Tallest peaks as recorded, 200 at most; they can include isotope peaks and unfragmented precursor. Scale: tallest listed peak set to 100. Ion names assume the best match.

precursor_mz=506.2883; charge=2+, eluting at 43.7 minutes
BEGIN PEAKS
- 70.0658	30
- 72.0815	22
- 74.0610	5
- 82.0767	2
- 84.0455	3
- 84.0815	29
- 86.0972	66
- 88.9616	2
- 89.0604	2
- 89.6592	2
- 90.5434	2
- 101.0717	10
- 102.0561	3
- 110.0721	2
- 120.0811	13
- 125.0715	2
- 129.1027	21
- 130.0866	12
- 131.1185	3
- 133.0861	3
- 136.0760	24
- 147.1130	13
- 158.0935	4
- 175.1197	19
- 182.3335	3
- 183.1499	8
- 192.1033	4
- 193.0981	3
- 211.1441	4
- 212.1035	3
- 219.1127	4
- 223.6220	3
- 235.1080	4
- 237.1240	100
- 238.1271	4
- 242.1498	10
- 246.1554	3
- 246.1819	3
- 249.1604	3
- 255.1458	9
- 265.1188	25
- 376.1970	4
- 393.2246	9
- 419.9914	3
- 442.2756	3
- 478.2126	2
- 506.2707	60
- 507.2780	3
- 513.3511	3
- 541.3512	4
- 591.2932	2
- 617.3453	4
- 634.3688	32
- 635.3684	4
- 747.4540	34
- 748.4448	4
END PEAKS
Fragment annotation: 74.0610 (a1), 84.0455 (imm(Q-NH3)), 86.0972 (imm(L/I)), 101.0717 (imm(Q)), 120.0811 (imm(F)), 136.0760 (imm(Y)), 158.0935 (y1-NH3), 175.1197 (y1), 219.1127 (internal FA), 237.1240 (a2), 238.1271 (a2 isotope), 242.1498 (internal IQ), 246.1554 (y2), 265.1188 (b2), 376.1970 (y3-NH3), 393.2246 (y3), 617.3453 (y5-NH3), 634.3688 (y5), 635.3684 (y5 isotope), 747.4540 (y6)
What it could be: {"TYIQLFAR": "high, 98%"}
Calculated monoisotopic mass: 1010.5549 Da
Bonds covered: 5 of 7
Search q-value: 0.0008
Organism: Sordaria macrospora
Residues whose order the peaks leave open: T1-Y2, Q4-L5

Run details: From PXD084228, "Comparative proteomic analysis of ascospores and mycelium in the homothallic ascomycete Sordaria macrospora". The biological source of the sample is Sordaria macrospora. Conditions of this sample: genotype: wild type; medium: SWG medium. The proteins underwent trypsin digestion. Mass spectrometer Q Exactive HF, fragmentation HCD.